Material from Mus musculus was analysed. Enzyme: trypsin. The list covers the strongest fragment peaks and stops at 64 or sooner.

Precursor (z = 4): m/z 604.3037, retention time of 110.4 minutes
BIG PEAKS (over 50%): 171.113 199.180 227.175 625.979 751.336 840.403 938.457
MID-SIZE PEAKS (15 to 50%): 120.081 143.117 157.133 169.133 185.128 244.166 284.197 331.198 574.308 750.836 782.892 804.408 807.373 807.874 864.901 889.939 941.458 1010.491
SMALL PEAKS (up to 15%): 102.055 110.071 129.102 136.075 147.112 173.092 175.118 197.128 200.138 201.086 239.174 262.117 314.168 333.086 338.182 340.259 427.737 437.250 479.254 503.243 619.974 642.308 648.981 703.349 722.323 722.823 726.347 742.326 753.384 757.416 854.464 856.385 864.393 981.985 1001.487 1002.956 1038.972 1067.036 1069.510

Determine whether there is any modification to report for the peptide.
Yes; carbamidomethylation on C10.

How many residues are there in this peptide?
Its length is 20 residues.

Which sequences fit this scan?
{"ILLAEFNLGC(cam)DVQHTEHVYR": 0.99}

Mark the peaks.
175.118 y1; 338.182 y2; 437.250 y3; 574.308 y4; 703.349 y5; 804.408 y6; 941.458 y7; 1069.510 y8; 642.308 y10++; 722.323 y11++; 750.836 y12++; 807.373 y13++; 864.393 y14++; 227.175 b2; 340.259 b3; 742.326 y12-NH3++; 199.180 a2; 314.168 int(LAE); 333.086 int(GC(cam)D); 102.055 imm(E); 110.071 imm(H); 120.081 imm(F); 136.075 imm(Y); 722.823 y11++ 13C; 751.336 y12++ 13C; 807.874 y13++ 13C
Looks chimeric with: VALIGSPVDLTYRYDHLGDSPK, charge 4, m/z 604.82; its peaks: 147.112 y1; 171.113 b2; 244.166 y2; 284.197 b3; 331.198 y3; 503.243 y5; 753.384 y7